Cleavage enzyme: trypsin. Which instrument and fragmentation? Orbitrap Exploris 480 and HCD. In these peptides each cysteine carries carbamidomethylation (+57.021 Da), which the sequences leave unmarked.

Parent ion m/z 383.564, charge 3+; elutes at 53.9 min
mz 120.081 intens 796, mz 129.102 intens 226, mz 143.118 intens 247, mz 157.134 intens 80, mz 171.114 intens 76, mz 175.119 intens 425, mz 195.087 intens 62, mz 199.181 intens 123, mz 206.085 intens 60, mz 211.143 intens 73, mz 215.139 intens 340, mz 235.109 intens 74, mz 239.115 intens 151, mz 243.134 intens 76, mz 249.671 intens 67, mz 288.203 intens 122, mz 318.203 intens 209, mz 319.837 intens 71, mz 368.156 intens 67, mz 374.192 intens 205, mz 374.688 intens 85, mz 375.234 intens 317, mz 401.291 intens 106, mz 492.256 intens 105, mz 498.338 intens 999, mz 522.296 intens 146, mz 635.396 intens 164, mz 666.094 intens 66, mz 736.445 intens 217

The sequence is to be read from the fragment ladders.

The precursor's neutral mass is 1147.670 Da, given m/z 383.564 and charge 3+.

y series read C-terminus first; origin at water plus a proton (19.018):
y1 175.119: +156.101 = R
y2 288.203: +113.084 = L/I
y3 401.291: +113.088 = L/I
y4 498.338: +97.047 = P
y5 635.396: +137.058 = H
y6 736.445: +101.049 = T
Step from the final y ion to the whole peptide (MH+): 412.23 = residues left unassigned

Sequence with mass gaps: [412.23]THPLLR. Leu and Ile weigh the same, so both are written L.

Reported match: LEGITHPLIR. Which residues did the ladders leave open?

The gap of 412.23 is LEGI, calculated 412.232.
The peptide's calculated mass is 1147.671 Da.

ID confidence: 99%
Fragment annotation:
int. GI-CO 143.118
int. GI 171.114
y1 175.119
int. PL 211.143
a2 215.139
int. TH 239.115
b2 243.134
y4++ 249.671
y2 288.203
y5++ 318.203
y3 401.291
y4 498.338
y5 635.396
y6 736.445